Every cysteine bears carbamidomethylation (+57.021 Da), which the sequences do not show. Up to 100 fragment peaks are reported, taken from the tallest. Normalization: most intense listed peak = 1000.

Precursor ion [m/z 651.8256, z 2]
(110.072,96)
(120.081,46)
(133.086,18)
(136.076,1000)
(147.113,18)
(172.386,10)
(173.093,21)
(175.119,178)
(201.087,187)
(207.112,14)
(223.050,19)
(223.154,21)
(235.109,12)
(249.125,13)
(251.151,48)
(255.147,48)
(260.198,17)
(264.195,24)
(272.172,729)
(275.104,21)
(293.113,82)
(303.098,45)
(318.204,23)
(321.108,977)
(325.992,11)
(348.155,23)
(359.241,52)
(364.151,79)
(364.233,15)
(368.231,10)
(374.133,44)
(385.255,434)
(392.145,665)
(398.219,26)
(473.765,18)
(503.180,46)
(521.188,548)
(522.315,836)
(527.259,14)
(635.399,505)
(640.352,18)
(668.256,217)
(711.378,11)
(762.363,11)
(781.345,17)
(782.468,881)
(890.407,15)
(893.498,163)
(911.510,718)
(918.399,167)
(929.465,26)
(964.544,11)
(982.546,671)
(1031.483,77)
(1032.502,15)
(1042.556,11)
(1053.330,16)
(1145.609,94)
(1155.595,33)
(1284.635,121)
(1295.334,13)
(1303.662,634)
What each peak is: y1 = 175.119, y2 = 272.172, y3 = 385.255, y4 = 522.315, y5 = 635.399, y5^2 = 318.204, y6 = 782.468, y7 = 911.510, y8 = 982.546, y9 = 1145.609, b2 = 321.108, b3 = 392.145, b4 = 521.188, b5 = 668.256, b6 = 781.345, b7 = 918.399, b8 = 1031.483, y2-NH3 = 255.147, y3-NH3 = 368.231, y7-H2O = 893.498, y8-H2O = 964.544, b2-H2O = 303.098, b3-H2O = 374.133, b4-H2O = 503.180, a2 = 293.113, a3 = 364.151, a7 = 890.407, int AE-CO = 173.093, int AE = 201.087, int YA-CO = 207.112, int LH-CO = 223.154, int YA = 235.109, int LH = 251.151, int AEF = 348.155, int LHL = 364.233, int FLH = 398.219, int EFLH = 527.259, imm. H = 110.072, imm. F = 120.081, imm. Y = 136.076
Suggested sequence: (fo)-EYAEFLHLPR
Certainty: 0.90
Elemental formula: C61H87N15O17
Monoisotopic mass: 1301.6404 Da
Precursor mass error: -2.9 ppm
Intensity explained: 90%
Neutral mass: 1301.637 Da
Residues the ladder does not order: none

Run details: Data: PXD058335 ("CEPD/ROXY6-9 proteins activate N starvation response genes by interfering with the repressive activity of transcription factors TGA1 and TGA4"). This sample is of Arabidopsis thaliana origin. Recorded for this sample: strain: Col-0; material: root; treatment: biotin 150 µM, 1 h; extract: streptavidin pull-down of biotinylated proteins. The protease here was trypsin. Spectra from Q Exactive HF. These are deconvoluted peaks, so an ion of higher charge, the precursor included, can appear at its 1+ m/z.